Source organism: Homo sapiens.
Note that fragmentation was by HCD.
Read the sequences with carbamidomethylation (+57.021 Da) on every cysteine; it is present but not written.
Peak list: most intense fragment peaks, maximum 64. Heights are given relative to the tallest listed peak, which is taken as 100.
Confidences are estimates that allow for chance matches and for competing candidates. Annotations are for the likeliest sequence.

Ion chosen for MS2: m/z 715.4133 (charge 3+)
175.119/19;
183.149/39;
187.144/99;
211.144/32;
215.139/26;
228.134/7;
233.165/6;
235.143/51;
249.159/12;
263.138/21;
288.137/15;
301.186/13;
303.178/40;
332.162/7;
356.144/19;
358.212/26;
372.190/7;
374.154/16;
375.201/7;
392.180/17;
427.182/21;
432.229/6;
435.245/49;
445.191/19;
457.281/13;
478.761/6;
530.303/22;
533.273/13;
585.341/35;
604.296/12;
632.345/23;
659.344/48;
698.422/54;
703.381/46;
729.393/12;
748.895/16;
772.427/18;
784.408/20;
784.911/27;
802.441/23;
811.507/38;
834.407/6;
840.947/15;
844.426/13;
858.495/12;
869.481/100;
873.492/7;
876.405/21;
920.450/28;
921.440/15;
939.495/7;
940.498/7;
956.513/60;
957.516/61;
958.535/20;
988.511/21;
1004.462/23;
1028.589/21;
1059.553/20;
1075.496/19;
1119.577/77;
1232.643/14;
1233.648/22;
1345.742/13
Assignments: [(175.12, "y1+ +R"), (303.18, "y2+ +Q"), (530.30, "y4+ +NI"), (659.34, "y5+ +E"), (772.43, "y6+ +I"), (869.48, "y7+ +P"), (435.25, "y7++"), (956.51, "y8+ +S"), (478.76, "y8++"), (1119.58, "y9+ +Y"), (1345.74, "y11+ +LL"), (215.14, "b2+ +TI"), (939.50, "y8-NH3+"), (187.14, "a2+"), (358.21, "internal PLF"), (375.20, "internal FVQ"), (457.28, "internal PLFV"), (585.34, "internal PLFVQ"), (698.42, "internal PLFVQL"), (940.50, "y8-NH3+ isotope"), (957.52, "y8+ isotope")]
Peptide: TIPLFVQLLYSPIENIQR
Certainty: very high
Modified residues: none
Mass error: +6.5 ppm
Matched intensity: 49%
Taxon: Homo sapiens
Order not shown by the fragments: T1-I2, P3-Q7, N15-I16